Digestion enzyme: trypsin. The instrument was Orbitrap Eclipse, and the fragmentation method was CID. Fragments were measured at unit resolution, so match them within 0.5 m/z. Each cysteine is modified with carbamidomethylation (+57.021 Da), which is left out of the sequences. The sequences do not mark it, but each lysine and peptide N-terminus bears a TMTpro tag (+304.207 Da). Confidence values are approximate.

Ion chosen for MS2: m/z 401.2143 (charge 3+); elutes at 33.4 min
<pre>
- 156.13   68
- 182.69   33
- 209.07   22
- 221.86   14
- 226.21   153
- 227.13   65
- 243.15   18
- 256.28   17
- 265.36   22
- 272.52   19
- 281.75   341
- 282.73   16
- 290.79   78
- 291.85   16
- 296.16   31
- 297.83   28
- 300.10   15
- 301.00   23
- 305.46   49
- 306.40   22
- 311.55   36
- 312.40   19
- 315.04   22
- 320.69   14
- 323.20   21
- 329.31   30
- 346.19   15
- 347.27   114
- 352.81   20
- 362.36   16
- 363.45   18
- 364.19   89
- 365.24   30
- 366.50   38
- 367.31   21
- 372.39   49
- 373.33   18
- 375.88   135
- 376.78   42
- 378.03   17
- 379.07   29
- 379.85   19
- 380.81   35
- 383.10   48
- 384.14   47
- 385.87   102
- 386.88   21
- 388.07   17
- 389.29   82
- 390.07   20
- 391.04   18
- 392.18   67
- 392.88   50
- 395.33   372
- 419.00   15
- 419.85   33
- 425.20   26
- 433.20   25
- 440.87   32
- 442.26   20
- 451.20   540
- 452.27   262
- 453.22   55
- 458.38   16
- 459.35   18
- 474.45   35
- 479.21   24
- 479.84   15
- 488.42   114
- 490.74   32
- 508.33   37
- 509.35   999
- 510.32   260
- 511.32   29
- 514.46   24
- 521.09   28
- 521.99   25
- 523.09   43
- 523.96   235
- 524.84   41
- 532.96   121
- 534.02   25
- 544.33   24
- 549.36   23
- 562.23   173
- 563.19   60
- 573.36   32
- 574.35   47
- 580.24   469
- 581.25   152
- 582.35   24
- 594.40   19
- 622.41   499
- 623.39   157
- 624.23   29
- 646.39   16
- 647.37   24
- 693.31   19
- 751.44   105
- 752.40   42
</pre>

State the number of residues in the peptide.
Residue count: 8.

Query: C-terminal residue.
Histidine [H].

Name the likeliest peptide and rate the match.
FGLESHAH 0.99

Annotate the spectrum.
156.13 y_1, 226.21 y_4++, 281.75 y_5-H2O++, 347.27 y_6++, 364.19 y_3, 365.24 y_3 iso1, 375.88 y_7++, 395.33 prec-H2O+++, 451.20 y_4, 488.42 b_6++, 509.35 b_2, 510.32 b_2 iso1, 523.96 b_7++, 562.23 y_5-H2O, 563.19 y_5-H2O iso1, 580.24 y_5, 581.25 y_5 iso1, 622.41 b_3, 623.39 b_3 iso1, 751.44 b_4, 752.40 b_4 iso1

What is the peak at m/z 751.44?
The signal at m/z 751.44 corresponds to b_4, namely the first 4 residues (FGLE), charge 1+.

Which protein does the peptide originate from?
ATP-binding cassette sub-family F member 1 (ABCF1, Q8NE71), residues 729 to 736.

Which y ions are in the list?
y1, y3, y4, y5, y6 and y7.

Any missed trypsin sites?
Missed sites: 0.